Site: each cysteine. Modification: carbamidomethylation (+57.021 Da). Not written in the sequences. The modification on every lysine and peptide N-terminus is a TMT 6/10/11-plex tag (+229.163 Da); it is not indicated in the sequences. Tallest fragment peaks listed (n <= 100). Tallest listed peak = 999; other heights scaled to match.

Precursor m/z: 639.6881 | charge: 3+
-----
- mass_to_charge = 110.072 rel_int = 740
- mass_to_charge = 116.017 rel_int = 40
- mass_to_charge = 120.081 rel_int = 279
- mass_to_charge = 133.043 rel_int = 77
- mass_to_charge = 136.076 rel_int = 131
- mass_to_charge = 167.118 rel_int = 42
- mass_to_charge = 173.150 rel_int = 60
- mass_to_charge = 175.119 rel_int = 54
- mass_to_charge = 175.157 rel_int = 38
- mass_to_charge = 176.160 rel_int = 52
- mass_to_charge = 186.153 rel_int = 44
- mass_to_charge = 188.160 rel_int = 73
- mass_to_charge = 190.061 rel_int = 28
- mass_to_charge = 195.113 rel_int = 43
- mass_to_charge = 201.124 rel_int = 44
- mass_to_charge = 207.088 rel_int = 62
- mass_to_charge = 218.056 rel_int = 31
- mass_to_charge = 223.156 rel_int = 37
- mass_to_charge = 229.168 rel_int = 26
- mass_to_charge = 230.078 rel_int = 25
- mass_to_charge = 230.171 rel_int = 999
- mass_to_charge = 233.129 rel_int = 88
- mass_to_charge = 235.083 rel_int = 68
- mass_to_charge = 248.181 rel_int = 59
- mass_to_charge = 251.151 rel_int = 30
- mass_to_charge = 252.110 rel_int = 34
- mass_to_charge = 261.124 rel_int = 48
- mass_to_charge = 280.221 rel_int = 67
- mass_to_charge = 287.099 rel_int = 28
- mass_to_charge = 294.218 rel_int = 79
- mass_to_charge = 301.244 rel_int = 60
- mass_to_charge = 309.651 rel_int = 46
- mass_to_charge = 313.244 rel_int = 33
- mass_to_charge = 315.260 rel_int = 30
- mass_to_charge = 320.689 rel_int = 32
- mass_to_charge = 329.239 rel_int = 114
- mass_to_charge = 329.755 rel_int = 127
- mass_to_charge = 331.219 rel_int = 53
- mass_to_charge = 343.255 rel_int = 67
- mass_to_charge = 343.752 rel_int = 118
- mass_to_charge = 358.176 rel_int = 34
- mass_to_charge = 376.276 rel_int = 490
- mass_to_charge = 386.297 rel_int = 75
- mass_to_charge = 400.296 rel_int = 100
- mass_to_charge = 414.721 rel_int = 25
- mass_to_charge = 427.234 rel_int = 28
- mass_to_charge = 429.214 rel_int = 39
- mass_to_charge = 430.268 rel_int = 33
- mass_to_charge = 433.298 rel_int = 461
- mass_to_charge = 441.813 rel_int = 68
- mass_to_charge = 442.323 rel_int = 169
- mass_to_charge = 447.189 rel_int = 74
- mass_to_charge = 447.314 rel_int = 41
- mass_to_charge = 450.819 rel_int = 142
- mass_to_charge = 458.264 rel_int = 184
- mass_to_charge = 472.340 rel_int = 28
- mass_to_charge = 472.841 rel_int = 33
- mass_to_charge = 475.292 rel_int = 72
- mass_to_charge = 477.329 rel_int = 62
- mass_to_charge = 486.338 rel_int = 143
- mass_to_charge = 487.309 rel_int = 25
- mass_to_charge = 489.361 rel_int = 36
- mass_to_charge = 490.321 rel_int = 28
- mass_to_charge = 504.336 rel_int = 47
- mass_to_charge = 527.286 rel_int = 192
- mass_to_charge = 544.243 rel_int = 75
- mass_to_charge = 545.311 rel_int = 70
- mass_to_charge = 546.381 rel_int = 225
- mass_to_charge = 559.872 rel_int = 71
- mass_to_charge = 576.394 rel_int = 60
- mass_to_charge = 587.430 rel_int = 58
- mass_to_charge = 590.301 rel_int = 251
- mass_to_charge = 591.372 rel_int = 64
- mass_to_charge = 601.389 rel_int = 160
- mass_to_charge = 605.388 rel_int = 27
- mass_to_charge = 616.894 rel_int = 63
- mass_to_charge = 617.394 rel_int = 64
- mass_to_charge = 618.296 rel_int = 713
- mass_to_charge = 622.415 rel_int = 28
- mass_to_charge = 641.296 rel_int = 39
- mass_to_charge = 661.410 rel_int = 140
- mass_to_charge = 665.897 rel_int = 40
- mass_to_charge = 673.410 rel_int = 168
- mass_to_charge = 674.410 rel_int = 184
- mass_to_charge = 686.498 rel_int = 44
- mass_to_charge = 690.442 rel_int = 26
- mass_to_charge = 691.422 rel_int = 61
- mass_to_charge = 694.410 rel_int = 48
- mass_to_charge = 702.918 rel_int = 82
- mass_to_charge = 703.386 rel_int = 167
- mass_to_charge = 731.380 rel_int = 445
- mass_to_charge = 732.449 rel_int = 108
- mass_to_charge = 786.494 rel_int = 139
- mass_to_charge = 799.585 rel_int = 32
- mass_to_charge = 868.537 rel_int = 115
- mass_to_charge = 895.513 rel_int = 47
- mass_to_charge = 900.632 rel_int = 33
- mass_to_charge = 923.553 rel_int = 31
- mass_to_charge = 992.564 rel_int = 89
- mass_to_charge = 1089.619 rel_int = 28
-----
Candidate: PMCIPPPYADLGK
Est. probability: 99%
Modifications: only the fixed ones | Calculated mass: 1916.0306 Da | Error: +6.2 ppm | Intensity explained: 46% | Precursor neutral mass: 1916.042 Da
Interpreted peaks: 133.043: imm. C(cam), 136.076: imm. Y, 230.171: tag ion, 358.176: internal PPY, 376.276: y1, 429.214: internal PPYA, 430.268: a2, 433.298: y2, 447.189: internal PYAD, 458.264: b2, 544.243: internal PPYAD, 545.311: y8 2+, 546.381: y3, 590.301: a3, 618.296: b3, 641.296: internal PPPYAD, 661.410: y4, 703.386: a4, 731.380: b4, 732.449: y5, 895.513: y6, 992.564: y7, 1089.619: y8

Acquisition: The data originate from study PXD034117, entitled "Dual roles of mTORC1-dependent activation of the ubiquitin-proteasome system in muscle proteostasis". The sample derives from Mus musculus. Conditions of this sample: material: skeletal muscle. Digested with trypsin. MS/MS acquired on Q Exactive HF.